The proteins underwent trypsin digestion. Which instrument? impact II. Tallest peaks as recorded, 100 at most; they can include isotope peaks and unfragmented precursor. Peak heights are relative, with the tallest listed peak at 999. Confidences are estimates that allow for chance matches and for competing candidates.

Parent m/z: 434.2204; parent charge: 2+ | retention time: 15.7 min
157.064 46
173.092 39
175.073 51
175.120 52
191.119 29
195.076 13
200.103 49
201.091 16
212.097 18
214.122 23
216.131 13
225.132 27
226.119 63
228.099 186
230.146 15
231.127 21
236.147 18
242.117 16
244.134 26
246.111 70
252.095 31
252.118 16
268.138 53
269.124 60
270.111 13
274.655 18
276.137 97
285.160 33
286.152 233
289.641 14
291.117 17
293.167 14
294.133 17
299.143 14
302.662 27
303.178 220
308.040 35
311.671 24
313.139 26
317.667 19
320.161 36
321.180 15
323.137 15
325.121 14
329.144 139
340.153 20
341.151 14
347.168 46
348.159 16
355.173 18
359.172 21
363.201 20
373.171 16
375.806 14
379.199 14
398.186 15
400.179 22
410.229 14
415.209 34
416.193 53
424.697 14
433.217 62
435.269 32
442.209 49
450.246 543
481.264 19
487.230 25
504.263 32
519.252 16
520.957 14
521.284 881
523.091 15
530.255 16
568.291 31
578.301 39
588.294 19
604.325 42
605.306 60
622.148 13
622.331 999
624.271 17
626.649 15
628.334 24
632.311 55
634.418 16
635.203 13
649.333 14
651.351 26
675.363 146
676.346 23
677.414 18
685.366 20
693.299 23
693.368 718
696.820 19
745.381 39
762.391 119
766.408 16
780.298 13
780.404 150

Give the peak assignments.
175.120 is y1 +R | 303.178 is y2 +Q | 450.246 is y3 +F | 521.284 is y4 +A | 622.331 is y5 +T | 311.671 is y5^2 | 693.368 is y6 +A | 780.404 is y7 +S | 175.073 is b2 +SS | 246.111 is b3 +A | 286.152 is y2-NH3 | 504.263 is y4-NH3 | 604.325 is y5-H2O | 605.306 is y5-NH3 | 302.662 is y5-H2O^2 | 675.363 is y6-H2O | 676.346 is y6-NH3 | 762.391 is y7-H2O | 157.064 is b2-H2O | 228.099 is b3-H2O | 329.144 is b4-H2O | 400.179 is b5-H2O | 173.092 is int. AT | 276.137 is int. FQ | 320.161 is int. TAF

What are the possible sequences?
SSATAFQR - very high

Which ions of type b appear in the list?
b2 and b3.

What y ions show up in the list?
y1, y2, y3, y4, y5, y6 and y7.

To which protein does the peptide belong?
Microsomal glutathione S-transferase 1 (Mgst1, P08011), residues 31 to 38.